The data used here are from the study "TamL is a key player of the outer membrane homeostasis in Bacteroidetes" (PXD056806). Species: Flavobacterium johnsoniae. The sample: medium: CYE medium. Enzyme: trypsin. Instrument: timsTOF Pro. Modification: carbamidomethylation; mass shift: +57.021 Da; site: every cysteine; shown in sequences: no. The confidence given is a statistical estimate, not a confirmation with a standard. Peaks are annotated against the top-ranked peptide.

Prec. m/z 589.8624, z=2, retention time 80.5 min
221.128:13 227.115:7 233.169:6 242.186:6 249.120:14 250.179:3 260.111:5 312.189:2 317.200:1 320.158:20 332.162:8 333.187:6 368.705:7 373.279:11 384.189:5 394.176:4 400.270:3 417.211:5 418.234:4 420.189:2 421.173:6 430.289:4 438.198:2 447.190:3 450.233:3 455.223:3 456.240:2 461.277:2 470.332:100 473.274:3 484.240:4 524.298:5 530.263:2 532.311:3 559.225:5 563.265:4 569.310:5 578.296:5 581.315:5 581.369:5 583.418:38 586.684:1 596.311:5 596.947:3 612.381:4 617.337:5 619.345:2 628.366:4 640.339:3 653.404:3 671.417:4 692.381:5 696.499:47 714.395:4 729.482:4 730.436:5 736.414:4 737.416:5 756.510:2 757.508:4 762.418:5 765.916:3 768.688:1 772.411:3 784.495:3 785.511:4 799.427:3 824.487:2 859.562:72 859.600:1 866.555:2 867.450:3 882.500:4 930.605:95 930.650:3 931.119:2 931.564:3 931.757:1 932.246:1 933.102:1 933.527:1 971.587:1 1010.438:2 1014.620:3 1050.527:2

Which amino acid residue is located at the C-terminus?
K = lysine.

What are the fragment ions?
221.13 a2; 242.19 y2-H2O; 249.12 b2; 320.16 b3; 373.28 y3; 430.29 y7(2+); 461.28 internal AYLL; 470.33 y4; 578.30 b5-H2O; 583.42 y5; 596.31 b5; 696.50 y6; 859.56 y7; 930.61 y8; 1014.62 b9-H2O

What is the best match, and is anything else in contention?
TFAYLLPLLK
Conf.: 99%

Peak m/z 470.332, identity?
m/z 470.332 is y4: the last 4 residues (PLLK), charge 1+.

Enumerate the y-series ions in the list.
y3, y4, y5, y6, y7 and y8.

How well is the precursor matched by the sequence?
Theory gives m/z 589.8628; the error is then -0.7 ppm.